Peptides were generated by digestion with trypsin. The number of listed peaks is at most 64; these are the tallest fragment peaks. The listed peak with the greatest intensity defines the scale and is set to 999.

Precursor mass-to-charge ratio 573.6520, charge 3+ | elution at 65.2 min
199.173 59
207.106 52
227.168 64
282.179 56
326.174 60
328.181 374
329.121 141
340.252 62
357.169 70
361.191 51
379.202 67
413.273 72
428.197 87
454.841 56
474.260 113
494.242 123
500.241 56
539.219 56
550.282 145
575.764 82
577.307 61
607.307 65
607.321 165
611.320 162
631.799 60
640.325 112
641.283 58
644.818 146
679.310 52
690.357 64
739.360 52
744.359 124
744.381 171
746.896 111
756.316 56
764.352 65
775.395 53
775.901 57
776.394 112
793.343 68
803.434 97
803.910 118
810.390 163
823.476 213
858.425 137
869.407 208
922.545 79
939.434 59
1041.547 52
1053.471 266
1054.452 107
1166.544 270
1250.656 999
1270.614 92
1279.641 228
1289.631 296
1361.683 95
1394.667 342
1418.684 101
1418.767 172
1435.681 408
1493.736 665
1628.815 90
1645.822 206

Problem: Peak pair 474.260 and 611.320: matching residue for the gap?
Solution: Gap 137.060: histidine (H), residue mass 137.059.

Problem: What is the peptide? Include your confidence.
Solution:
#1 ILIEPC[Carbamidomethyl]AVLVHAVER | 0.99

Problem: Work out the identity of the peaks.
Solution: 1250.66: y11; 823.48: y7; 611.32: y5; 474.26: y4; 746.90: y13^2+; 803.43: y14^2+; 1361.68: y12-H2O; 922.55: y8; 690.36: y12^2+; 340.25: b3; 577.31: y10^2+